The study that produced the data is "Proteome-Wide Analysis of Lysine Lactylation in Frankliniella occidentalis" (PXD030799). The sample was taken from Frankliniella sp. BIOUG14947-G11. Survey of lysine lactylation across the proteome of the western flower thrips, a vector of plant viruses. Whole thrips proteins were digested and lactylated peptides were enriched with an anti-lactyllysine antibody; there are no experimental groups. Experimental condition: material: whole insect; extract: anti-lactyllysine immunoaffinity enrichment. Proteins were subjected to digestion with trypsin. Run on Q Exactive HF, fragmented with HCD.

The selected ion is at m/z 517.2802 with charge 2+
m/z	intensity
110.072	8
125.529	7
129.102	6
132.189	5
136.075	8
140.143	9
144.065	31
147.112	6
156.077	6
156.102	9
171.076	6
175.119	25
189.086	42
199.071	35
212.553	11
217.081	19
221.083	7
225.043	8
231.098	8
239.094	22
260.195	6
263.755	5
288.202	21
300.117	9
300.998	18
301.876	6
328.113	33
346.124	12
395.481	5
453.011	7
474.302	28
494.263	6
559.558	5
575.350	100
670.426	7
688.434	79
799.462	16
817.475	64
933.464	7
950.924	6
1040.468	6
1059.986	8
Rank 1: DTELTK[+58.0055]LR [75%]
Peak identities: 175.119 y_1 | 288.202 y_2 | 474.302 y_3 | 575.350 y_4 | 688.434 y_5 | 817.475 y_6 | 217.081 b_2 | 346.124 b_3 | 670.426 y_5-H2O | 799.462 y_6-H2O | 199.071 b_2-H2O | 328.113 b_3-H2O | 189.086 a_2 | 231.098 internal-TE